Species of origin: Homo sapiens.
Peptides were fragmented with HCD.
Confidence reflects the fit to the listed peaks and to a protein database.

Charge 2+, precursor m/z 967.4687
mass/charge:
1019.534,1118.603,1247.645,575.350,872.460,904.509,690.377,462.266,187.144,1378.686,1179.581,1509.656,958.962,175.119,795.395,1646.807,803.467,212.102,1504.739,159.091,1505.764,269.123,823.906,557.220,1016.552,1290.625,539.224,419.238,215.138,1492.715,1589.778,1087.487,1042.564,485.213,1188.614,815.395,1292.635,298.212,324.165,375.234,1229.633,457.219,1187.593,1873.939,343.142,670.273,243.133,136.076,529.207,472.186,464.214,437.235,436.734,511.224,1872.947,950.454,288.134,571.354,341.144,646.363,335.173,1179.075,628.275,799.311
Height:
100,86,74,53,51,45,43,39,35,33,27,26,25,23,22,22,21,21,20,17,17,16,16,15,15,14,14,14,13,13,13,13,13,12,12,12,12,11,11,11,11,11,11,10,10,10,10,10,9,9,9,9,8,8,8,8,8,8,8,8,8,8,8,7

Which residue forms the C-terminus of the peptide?
R, arginine.

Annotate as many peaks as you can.
175.119 y1 | 375.234 y3 | 462.266 y4 | 575.350 y5 | 690.377 y6 | 803.467 y7 | 904.509 y8 | 1019.534 y9 | 1118.603 y10 | 1247.645 y11 | 1378.686 y12 | 1492.715 y13 | 1589.778 y14 | 795.395 y14++ | 1646.807 y15 | 823.906 y15++ | 288.134 b2 | 1229.633 y11-H2O | 815.395 y15-NH3++ | 539.224 b5-NH3 | 799.311 b7-NH3 | 958.962 p-NH3++ | 187.144 int. TL-CO | 212.102 int. PN | 215.138 int. TL | 269.123 int. GPN | 343.142 int. PNM | 472.186 int. PNME | 159.091 immonium W

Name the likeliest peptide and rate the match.
WTGPNMEVDTLDISSIR
Est. probability: 99%

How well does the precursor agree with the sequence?
The calculated m/z equals 967.4698; accordingly, the error equals -1.2 ppm.

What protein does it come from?
1-phosphatidylinositol 4,5-bisphosphate phosphodiesterase beta-3 (PLCB3, Q01970), residues 54 to 70.

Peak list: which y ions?
y1, y3, y4, y5, y6, y7, y8, y9, y10, y11, y12, y13, y14 and y15.

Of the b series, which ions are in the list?
b2.